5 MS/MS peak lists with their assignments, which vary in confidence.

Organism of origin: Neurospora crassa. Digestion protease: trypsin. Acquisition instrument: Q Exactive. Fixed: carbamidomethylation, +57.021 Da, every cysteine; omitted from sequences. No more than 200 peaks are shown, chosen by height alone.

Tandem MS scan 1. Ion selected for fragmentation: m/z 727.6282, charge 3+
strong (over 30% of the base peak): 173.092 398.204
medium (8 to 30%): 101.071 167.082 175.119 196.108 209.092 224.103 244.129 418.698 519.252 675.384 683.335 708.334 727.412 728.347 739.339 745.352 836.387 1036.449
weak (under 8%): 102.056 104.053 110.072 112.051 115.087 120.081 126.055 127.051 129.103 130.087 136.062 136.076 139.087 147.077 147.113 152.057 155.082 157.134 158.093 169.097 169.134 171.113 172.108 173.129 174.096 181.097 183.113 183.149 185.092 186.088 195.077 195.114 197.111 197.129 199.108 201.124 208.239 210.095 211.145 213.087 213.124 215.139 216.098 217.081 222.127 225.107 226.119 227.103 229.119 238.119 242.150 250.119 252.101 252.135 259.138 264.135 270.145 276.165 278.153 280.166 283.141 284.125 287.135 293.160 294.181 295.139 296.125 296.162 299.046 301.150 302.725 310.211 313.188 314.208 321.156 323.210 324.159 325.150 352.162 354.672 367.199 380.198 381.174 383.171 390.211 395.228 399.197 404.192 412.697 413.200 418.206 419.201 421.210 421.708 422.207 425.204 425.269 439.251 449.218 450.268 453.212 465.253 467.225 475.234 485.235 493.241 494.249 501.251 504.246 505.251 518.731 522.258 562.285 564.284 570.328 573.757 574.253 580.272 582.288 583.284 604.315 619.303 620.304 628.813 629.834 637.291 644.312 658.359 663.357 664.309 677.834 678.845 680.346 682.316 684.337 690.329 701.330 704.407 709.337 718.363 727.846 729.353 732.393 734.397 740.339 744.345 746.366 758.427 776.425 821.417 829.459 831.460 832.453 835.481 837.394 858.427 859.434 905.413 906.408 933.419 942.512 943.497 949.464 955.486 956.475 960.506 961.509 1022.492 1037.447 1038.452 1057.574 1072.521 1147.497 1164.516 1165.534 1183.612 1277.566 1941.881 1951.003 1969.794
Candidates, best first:
* GS[Phospho]PPTASGALQMS[Phospho]PGYENTR (95%)
Mods: phosphorylation on S2 and phosphorylation on S13; Monoisotopic mass: 2179.8647 Da; Precursor neutral mass: 2179.863 Da
Fragment assignments: immonium Q at 101.071, immonium E at 102.056, immonium M at 104.053, b(2)-H3PO4 at 127.051, immonium Y at 136.076, y(1)-NH3 at 158.093, y(1) at 175.119, internal-ASG at 216.098, b(3)-H3PO4 at 224.103, b(3)-H3PO4 isotope at 225.107, internal-GAL at 242.150, internal-PTA-H2O at 252.135, y(2)-NH3 at 259.138, internal-PTA at 270.145, y(2) at 276.165, internal-ASGA at 287.135, internal-PPT at 296.162, internal-ALQ at 313.188, b(4)-H3PO4 at 321.156, internal-PPTA at 367.199, y(3) at 390.211, y(7)++ at 418.698, y(7)++ isotope at 419.201, y(8)-H3PO4++ at 453.212, internal-PTASGA at 485.235, b(6)-H3PO4 at 493.241, b(6)-H3PO4 isotope at 494.249, y(9)-H3PO4++ at 518.731, y(4) at 519.252, b(7)-H3PO4 at 580.272, b(8)-H3PO4 at 637.291, y(5)-H2O at 664.309, y(5) at 682.316, b(9)-H3PO4 at 708.334, b(9)-H3PO4 isotope at 709.337, y(6) at 739.339, y(6) isotope at 740.339, b(10)-H3PO4 at 821.417, y(7) at 836.387, y(7) isotope at 837.394, y(8)-H3PO4 at 905.413, y(9)-H3PO4 at 1036.449, y(9)-H3PO4 isotope at 1037.447, y(9)-H3PO4 2nd isotope at 1038.452, y(10)-H3PO4 at 1164.516

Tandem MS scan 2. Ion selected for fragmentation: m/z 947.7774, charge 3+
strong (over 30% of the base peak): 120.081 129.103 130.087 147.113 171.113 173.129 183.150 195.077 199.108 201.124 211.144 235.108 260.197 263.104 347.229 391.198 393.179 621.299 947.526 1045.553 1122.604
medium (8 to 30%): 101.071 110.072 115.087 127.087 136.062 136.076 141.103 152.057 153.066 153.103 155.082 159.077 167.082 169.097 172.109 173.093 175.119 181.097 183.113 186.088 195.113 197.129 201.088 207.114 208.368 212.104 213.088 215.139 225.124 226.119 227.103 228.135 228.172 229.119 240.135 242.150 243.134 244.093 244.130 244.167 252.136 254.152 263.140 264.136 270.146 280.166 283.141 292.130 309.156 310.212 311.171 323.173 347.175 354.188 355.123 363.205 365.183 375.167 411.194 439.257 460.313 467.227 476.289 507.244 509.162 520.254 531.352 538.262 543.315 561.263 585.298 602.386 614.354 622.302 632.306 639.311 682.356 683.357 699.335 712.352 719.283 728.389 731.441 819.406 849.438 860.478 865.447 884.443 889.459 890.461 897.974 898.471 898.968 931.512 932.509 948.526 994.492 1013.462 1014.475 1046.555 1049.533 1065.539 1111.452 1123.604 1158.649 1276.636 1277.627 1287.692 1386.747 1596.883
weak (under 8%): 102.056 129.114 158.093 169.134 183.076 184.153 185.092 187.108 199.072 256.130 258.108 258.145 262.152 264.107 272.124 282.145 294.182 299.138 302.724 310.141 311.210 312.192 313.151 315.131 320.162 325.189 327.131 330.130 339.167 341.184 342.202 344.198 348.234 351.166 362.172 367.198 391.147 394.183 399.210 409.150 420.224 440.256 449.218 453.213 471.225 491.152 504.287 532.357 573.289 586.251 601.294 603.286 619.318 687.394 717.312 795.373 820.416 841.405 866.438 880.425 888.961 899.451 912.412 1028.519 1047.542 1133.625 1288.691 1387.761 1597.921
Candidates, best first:
* [Acetyl]-STPT[Phospho]PAASGTAT[Phospho]PIVELNAEEAALSLK (30%)
* [Acetyl]-ST[Phospho]PTPAASGTAT[Phospho]PIVELNAEEAALSLK (30%)
* [Acetyl]-S[Phospho]TPTPAASGTAT[Phospho]PIVELNAEEAALSLK (10%)
* [Acetyl]-STPT[Phospho]PAAS[Phospho]GTATPIVELNAEEAALSLK (5%)
Precursor neutral mass: 2840.310 Da
Fragment assignments (first sequence): a(1) at 102.056, y(1)-H2O at 129.103, y(1)-NH3 at 130.087, y(1) at 147.113, b(2)-H2O at 213.088, y(2) at 260.197, b(3)-H2O at 310.141, y(3) at 347.229, y(3) isotope at 348.234, b(4)-H3PO4 at 411.194, y(4) at 460.313, b(4)-H2O at 491.152, b(4) at 509.162, y(5) at 531.352, y(5) isotope at 532.357, y(6) at 602.386, y(7) at 731.441, y(8) at 860.478, y(16)++ at 889.459, y(9) at 931.512, y(9) isotope at 932.509, y(10)-NH3 at 1028.519, y(10) at 1045.553, y(10) isotope at 1046.555, y(11) at 1158.649, y(12) at 1287.692, y(12) isotope at 1288.691, y(13) at 1386.747, y(13) isotope at 1387.761, y(15) at 1596.883

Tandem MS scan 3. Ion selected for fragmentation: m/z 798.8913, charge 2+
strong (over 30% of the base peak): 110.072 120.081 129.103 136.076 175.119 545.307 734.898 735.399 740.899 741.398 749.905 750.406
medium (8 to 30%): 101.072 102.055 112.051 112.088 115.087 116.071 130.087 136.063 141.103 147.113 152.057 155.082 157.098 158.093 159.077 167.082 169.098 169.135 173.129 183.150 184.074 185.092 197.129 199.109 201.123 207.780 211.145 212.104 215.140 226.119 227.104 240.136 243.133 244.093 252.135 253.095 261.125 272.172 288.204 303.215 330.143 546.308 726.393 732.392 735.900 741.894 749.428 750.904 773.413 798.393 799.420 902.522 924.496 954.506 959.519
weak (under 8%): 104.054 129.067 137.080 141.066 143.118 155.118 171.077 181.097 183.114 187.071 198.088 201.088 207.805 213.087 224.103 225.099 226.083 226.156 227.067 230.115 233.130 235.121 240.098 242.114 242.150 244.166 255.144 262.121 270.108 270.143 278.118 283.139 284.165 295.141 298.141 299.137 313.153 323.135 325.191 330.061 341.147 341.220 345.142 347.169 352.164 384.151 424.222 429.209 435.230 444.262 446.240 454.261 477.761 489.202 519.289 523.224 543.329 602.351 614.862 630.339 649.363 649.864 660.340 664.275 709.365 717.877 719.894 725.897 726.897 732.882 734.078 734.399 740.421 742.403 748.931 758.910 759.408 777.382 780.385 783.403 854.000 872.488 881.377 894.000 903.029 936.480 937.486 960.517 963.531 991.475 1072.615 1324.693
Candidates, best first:
* NSS[Phospho]RLSVIDVVGDR (60%)
* NS[Phospho]SRLSVIDVVGDR (40%)
Precursor neutral mass: 1595.768 Da
Fragment assignments (first sequence): immonium R-NH3 at 112.088, y(1)-NH3 at 158.093, y(1) at 175.119, b(2)-H2O at 184.074, y(3)-NH3 at 330.143, y(3) at 347.169, y(4)-NH3 at 429.209, y(4) at 446.240, b(9)-H3PO4++ at 477.761, y(5) at 545.307, y(5) isotope at 546.308, y(11)++ at 614.862, y(12)-H3PO4++ at 649.363, y(12)-H3PO4++ isotope at 649.864, y(6) at 660.340, b(7)-H3PO4 at 726.393, y(13)-H2O++ at 732.882, precursor-H3PO4++ at 749.905, precursor-H3PO4++ isotope at 750.406, precursor-H3PO4++ 2nd isotope at 750.904, y(7) at 773.413, y(8) at 872.488, b(9)-H3PO4 at 954.506, y(9) at 959.519, y(9) isotope at 960.517, y(10) at 1072.615, b(13)-H3PO4 at 1324.693

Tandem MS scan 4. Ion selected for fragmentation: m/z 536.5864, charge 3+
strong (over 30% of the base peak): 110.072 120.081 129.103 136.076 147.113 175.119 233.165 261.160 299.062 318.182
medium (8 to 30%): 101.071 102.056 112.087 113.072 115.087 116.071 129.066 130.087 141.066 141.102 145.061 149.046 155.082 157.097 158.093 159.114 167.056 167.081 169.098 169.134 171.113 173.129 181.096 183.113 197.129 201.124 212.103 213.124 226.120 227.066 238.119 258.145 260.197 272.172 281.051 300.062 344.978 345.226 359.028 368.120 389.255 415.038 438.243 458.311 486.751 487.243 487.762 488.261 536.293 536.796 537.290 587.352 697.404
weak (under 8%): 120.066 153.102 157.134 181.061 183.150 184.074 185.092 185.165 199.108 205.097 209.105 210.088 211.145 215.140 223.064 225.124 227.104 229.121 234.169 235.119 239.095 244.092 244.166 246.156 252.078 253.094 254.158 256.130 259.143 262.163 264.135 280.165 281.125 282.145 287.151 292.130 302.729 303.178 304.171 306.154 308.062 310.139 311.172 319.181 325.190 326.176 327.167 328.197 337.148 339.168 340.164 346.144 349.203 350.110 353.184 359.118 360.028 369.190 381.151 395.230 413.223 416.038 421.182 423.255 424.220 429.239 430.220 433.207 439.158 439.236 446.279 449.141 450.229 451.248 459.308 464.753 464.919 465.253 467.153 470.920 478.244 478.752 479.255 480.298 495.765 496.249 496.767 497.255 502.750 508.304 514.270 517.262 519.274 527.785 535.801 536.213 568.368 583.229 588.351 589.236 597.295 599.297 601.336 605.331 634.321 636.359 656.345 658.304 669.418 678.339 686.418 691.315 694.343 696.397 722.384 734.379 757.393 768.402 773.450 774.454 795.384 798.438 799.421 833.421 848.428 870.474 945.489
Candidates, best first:
* SSHS[Phospho]PSTASVELVAR (55%)
* SSHSPS[Phospho]TASVELVAR (15%)
* SSHSPST[Phospho]ASVELVAR (10%)
Precursor neutral mass: 1606.737 Da
Fragment assignments (first sequence): immonium E at 102.056, immonium H at 110.072, immonium R-NH3 at 112.087, y(1)-NH3 at 158.093, y(1) at 175.119, y(2) at 246.156, y(3)-NH3 at 328.197, y(3) at 345.226, b(4)-H3PO4 at 381.151, y(4) at 458.311, y(9)-NH3++ at 464.753, y(5) at 587.352, y(5) isotope at 588.351, y(6) at 686.418, y(7) at 773.450, y(7) isotope at 774.454

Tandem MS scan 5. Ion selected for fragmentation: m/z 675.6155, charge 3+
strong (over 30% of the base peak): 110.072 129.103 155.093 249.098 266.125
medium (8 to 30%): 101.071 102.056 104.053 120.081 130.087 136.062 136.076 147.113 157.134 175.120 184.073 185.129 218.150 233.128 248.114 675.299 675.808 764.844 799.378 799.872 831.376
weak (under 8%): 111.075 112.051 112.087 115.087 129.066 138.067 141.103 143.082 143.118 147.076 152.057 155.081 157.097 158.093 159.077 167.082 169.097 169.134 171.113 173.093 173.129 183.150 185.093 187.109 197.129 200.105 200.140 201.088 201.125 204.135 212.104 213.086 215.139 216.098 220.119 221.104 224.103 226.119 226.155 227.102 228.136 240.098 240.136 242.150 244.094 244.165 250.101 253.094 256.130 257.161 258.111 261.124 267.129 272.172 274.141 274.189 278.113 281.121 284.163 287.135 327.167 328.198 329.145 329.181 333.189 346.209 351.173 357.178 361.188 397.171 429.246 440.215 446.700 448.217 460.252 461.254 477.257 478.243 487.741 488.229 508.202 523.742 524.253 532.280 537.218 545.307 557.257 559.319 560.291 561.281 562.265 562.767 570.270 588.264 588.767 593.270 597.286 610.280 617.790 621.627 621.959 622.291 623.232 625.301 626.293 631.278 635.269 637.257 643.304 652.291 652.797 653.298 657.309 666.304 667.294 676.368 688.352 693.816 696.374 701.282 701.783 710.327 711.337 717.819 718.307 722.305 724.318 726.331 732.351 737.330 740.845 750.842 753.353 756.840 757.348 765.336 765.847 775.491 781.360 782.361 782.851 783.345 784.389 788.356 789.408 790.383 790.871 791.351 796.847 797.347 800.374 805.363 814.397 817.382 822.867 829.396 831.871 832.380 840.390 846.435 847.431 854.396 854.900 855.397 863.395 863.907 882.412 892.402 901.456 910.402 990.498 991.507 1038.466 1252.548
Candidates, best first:
* HQPSRGS[Phospho]NEAEQM[Oxidation]MQAK (45%)
* HQPS[Phospho]RGSNEAEQM[Oxidation]MQAK (45%)
* HQPS[Phospho]RGSNEAEQMM[Oxidation]QAK (10%)
Precursor neutral mass: 2023.825 Da
Fragment assignments (first sequence): immonium Q at 101.071, immonium E at 102.056, immonium M at 104.053, immonium H at 110.072, immonium H isotope at 111.075, immonium R-NH3 at 112.087, y(1)-H2O at 129.103, y(1)-NH3 at 130.087, y(1) at 147.113, y(2)-H2O at 200.140, y(2)-NH3 at 201.125, y(2) at 218.150, b(2)-H2O at 248.114, b(2)-NH3 at 249.098, b(2)-NH3 isotope at 250.101, b(2) at 266.125, b(2) isotope at 267.129, y(3)-H2O at 328.198, internal-AEQ at 329.145, y(3)-NH3 at 329.181, y(3) at 346.209, b(9)-H3PO4++ at 488.229, b(10)-H3PO4++ at 523.742, b(9)++ at 537.218, y(5)-CH4SO at 560.291, b(11)-H3PO4++ at 588.264, b(11)-H3PO4++ isotope at 588.767, b(11)++ at 637.257, b(12)-H3PO4++ at 652.291, b(12)-H3PO4++ isotope at 652.797, b(12)-H3PO4++ 2nd isotope at 653.298, b(12)++ at 701.282, b(12)++ isotope at 701.783, b(7)-H3PO4 at 732.351, y(14)-H3PO4++ at 782.851, y(15)-H3PO4++ at 831.376, y(15)-H3PO4++ isotope at 831.871, y(15)-H3PO4++ 2nd isotope at 832.380